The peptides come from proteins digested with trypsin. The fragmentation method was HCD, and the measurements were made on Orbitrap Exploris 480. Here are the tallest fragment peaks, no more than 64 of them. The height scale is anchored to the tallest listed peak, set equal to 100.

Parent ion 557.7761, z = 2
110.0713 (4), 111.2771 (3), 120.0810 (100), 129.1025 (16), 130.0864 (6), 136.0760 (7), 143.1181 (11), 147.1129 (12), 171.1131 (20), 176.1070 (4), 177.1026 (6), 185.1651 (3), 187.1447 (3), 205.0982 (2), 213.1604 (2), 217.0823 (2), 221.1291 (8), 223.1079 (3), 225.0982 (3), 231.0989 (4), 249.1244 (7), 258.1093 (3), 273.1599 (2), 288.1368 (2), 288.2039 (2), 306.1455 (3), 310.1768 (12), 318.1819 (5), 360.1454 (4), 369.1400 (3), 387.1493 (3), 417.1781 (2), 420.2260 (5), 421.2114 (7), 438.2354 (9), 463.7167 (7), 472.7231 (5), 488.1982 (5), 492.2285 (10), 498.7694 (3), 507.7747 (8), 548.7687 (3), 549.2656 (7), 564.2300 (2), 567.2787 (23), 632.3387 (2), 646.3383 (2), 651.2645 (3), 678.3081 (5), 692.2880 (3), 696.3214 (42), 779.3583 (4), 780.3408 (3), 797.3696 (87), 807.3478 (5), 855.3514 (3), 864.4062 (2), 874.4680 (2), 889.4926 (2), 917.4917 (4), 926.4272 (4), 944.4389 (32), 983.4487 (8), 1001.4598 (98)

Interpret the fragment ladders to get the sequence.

The precursor has m/z 557.7761 and charge 2+, which gives a neutral mass of 1113.538 Da.

y series | from C-terminus | start H2O + H+ (19.018):
y1 147.1129: +128.0951 = K
y2 310.1768: +163.0639 = Y
y3 438.2354: +128.0586 = Q
y4 567.2787: +129.0433 = E
y5 696.3214: +129.0427 = E
y6 797.3696: +101.0482 = T
y7 944.4389: +147.0693 = F
y8 1001.4598: +57.0209 = G
Difference between MH+ and the last y ion: 113.09 = L/I

The b ladder begins at 1.007 (a proton) and is read from the N-terminus:
b2 171.1131: +170.1058 = a gap (could be A + V, or G + L/I, in either order)
b3 318.1819: +147.0688 = F

Matched peptide: LGFTEEQYK. Calculated mass: 1113.534 Da. The mass differences alone cannot distinguish L from I.

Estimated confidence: firm
Ions assigned: Imm-F (120.0810), y1-H2O (129.1025), y1-NH3 (130.0864), Imm-Y (136.0760), a2 (143.1181), y1 (147.1129), b2 (171.1131), internal GF-CO (177.1026), internal GF (205.0982), internal FT-CO (221.1291), internal TE (231.0989), internal FT (249.1244), internal EQ (258.1093), internal GFT-H2O (288.1368), internal GFT (306.1455), y2 (310.1768), b3 (318.1819), internal EEQ-H2O (369.1400), internal EEQ (387.1493), y3-H2O (420.2260), y3-NH3 (421.2114), y3 (438.2354), y7-H2O^2 (463.7167), y7^2 (472.7231), internal TEEQ (488.1982), y8-H2O^2 (492.2285), p-H2O^2 (548.7687), p-NH3^2 (549.2656), y4 (567.2787), y5-H2O (678.3081), y5 (696.3214), y6-H2O (779.3583), y6-NH3 (780.3408), y6 (797.3696), y7-H2O (926.4272), y7 (944.4389), y8-H2O (983.4487), y8 (1001.4598)